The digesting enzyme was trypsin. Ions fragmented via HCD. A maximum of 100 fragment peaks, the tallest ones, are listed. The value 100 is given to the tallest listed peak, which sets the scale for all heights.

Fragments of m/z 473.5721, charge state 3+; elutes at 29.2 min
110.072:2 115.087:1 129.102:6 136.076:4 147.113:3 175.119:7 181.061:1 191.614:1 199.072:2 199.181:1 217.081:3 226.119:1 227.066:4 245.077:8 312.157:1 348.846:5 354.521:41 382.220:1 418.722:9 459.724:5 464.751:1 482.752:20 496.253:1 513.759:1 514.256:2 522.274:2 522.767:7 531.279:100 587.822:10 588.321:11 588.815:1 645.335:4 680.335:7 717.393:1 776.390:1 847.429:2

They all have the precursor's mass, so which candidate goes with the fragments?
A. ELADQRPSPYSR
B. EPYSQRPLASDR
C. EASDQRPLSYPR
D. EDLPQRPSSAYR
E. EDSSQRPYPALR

Option D: EDLPQRPSSAYR. How many b and y ions match? 3 for A, 2 for B, 3 for C, 9 for D and 4 for E.

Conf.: very strong, 99%
Interpreted peaks: 531.279 = y9 2+; 354.521 = y9 3+; 482.752 = y8 2+; 588.321 = y10 2+ M+1; 587.822 = y10 2+; 418.722 = b7 2+; 245.077 = b2; 680.335 = y6; 522.767 = y9-NH3 2+; 175.119 = y1; 645.335 = y11 2+; 227.066 = b2-H2O; 136.076 = immonium Y; 217.081 = a2; 522.274 = y9-H2O 2+; 226.119 = PQ internal; 382.220 = PQR internal; 496.253 = y4